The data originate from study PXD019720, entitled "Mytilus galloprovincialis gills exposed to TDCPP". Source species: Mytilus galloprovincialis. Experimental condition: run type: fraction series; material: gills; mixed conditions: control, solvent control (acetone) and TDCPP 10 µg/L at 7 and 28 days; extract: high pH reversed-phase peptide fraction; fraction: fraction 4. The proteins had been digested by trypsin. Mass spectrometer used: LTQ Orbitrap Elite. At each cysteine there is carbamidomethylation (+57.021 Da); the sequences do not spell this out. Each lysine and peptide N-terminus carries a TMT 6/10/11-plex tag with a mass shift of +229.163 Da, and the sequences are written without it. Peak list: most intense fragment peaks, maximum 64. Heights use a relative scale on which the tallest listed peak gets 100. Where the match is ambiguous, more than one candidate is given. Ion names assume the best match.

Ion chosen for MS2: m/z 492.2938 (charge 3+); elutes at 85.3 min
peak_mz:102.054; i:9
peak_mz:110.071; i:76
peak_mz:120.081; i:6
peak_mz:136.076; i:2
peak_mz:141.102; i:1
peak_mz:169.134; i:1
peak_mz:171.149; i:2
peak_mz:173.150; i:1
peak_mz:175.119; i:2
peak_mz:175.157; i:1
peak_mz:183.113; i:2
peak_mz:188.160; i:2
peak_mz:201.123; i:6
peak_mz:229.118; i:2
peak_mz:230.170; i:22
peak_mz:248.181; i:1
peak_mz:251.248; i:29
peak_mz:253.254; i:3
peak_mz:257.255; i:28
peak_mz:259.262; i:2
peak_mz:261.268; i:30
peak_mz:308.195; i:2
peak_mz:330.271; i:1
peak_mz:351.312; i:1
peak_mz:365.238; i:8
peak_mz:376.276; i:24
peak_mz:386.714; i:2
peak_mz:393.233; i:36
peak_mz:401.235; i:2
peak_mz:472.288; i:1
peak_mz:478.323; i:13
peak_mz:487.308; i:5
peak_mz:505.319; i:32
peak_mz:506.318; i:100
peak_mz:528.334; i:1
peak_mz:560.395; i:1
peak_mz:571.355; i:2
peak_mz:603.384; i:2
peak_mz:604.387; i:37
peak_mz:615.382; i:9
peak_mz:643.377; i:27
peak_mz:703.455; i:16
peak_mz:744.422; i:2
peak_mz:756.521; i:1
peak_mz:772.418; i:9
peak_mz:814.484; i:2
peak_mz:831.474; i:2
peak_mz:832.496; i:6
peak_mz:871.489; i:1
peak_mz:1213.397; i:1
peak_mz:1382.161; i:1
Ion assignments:
- immonium E, 102.054
- immonium H, 110.071
- immonium Y, 136.076
- int. EV-28, 201.123
- int. EV, 229.118
- cleaved tag, 230.170
- a1, 365.238
- y1, 376.276
- b4^2, 386.714
- b1, 393.233
- a2, 478.323
- y2-18, 487.308
- y2, 505.319
- b2, 506.318
- y3, 604.387
- a3, 615.382
- b3, 643.377
- y4, 703.455
- a4, 744.422
- b4, 772.418
- y5-18, 814.484
- y5, 832.496
- b5, 871.489
Best candidate: YLHEVVEK (confident)
Modifications: only the fixed ones | Chemical formula: C63[13C]8H113N13[15N]2O18 | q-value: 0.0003 | From protein: Cohesin complex subunit SA-1/2 (MGAL_10B055876, A0A8B6F8G9) | Taxon: Mytilus galloprovincialis | Order not fixed by the main ion series: none